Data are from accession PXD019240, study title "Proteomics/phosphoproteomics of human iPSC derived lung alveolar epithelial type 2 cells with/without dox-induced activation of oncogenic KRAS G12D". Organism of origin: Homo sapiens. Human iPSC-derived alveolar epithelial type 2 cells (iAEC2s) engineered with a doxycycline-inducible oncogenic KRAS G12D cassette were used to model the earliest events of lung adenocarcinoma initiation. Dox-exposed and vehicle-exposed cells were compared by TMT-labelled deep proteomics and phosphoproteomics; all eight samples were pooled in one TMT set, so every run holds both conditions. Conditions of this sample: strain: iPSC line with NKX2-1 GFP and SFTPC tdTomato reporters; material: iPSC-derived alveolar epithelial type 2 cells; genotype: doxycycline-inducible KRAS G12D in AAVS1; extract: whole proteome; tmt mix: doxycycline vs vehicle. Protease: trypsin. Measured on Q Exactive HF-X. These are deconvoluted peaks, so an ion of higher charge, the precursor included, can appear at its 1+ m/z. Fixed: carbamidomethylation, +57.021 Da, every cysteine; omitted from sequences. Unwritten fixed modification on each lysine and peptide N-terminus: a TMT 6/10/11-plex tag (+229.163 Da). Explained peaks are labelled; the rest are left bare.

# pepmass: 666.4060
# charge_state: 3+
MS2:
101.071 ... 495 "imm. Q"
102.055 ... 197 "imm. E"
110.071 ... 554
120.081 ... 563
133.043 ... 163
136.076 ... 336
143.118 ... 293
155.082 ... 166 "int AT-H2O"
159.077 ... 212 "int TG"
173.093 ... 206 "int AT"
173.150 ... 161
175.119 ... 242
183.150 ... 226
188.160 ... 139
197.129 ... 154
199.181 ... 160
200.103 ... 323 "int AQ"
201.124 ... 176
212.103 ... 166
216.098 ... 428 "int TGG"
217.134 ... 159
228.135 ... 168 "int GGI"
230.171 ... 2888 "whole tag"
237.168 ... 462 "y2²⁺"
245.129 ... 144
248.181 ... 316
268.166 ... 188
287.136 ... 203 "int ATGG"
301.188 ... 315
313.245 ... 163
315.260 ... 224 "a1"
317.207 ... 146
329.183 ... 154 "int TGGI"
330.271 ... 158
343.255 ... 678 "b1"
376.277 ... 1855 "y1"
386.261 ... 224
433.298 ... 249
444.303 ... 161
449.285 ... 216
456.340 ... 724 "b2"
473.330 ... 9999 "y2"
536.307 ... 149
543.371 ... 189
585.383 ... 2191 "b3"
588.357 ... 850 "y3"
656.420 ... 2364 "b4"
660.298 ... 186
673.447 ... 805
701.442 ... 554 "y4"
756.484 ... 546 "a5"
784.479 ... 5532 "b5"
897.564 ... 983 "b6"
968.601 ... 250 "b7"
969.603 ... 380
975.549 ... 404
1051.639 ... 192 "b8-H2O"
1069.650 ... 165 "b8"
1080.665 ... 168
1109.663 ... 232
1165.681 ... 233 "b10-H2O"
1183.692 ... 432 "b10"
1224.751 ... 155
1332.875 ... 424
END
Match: LLEAQIATGGIIDPK
Est. probability: 99%
Calculated mass: 1996.1974 Da; Precursor error: -0.6 ppm; Explained intensity: 79%; From protein: Desmoplakin (DSP, P15924); Protein positions: 2367-2381; Taxon: Homo sapiens; Measured neutral mass: 1996.196 Da; Residues whose order the peaks leave open: none